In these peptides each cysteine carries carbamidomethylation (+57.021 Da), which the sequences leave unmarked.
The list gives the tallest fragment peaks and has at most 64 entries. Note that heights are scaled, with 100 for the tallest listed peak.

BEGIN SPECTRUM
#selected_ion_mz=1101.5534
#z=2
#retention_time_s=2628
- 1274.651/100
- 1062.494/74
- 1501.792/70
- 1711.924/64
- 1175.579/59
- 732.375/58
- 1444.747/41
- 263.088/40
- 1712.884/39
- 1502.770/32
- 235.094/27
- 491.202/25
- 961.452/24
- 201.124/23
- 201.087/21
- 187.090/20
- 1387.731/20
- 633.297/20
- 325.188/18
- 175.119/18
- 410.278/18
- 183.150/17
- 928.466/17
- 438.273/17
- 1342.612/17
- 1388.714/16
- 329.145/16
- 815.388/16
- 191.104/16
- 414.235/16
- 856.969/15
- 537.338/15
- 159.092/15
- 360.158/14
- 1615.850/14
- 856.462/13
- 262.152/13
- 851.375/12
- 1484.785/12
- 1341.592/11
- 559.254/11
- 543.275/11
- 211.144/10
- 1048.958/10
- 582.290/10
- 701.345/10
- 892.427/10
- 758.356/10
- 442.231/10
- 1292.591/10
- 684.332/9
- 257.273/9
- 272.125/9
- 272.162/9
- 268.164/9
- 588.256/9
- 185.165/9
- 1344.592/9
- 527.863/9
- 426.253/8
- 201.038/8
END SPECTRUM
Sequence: MMLDPLGGIVITNDGNCILR
How sure: fairly high, 90%
Chemical formula: C93H160N26O29S3 | Precursor mass error: -3.8 ppm | Share of listed intensity explained: 63% | Bond coverage: 12 of 19 | Observed mass: 2201.092 Da
Fragment assignments: 175.119 -> y1, 732.375 -> y6, 961.452 -> y8, 1062.494 -> y9, 1175.579 -> y10, 1274.651 -> y11, 1387.731 -> y12, 1444.747 -> y13, 1501.792 -> y14, 1711.924 -> y16, 856.462 -> y16(2+), 263.088 -> b2, 491.202 -> b4, 588.256 -> b5, 701.345 -> b6, 758.356 -> b7, 815.388 -> b8, 928.466 -> b9, 235.094 -> a2, 183.150 -> internal-PL-28, 211.144 -> internal-PL, 268.164 -> internal-PLG, 325.188 -> internal-PLGG, 360.158 -> internal-MLD, 438.273 -> internal-PLGGI, 537.338 -> internal-PLGGIV, 856.969 -> y16(2+) iso1

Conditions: Sample conditions: organism: Plasmodium falciparum; strain: NF54; extract: streptavidin pull-down of biotinylated proteins; method: nanoLC-MS/MS Orbitrap Exploris 480 DDA positive mode. Proteins were subjected to digestion with trypsin. Peptide fragmentation: HCD.